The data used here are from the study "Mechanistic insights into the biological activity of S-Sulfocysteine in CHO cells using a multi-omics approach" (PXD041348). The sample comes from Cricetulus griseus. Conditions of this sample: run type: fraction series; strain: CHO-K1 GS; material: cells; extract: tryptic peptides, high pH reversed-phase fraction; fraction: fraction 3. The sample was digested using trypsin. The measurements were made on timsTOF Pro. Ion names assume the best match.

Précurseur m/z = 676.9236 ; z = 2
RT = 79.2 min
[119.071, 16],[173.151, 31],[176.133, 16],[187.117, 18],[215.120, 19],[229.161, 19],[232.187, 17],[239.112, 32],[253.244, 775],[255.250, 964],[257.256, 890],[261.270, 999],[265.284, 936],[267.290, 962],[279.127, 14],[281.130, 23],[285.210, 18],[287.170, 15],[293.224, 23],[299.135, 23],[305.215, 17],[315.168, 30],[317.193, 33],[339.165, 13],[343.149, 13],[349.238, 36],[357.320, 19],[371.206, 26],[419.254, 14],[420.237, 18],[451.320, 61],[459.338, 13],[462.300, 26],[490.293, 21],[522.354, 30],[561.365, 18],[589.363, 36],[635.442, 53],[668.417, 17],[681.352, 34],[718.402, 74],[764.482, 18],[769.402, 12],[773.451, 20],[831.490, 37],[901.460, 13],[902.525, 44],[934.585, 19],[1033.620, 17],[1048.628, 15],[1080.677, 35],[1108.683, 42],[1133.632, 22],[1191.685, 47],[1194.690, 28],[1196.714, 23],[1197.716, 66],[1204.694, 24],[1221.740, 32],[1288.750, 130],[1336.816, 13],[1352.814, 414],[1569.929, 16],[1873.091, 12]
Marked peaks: [(305.22, "intact tag"), (419.25, "b1"), (451.32, "y1"), (462.30, "a2"), (490.29, "b2"), (522.35, "y2"), (561.37, "a3"), (589.36, "b3"), (635.44, "y3"), (668.42, "precursor-NH3++"), (718.40, "b4"), (764.48, "y4"), (831.49, "b5"), (902.53, "b6"), (934.59, "y6")]
Top hit: [TMTpro]-NAVELAK[TMTpro], highly likely
Theoretical neutral mass: 1351.8320 Da
Precursor mass error: +0.4 ppm
Backbone bonds with an ion: 6 of 6
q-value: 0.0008
Observed mass: 1351.833 Da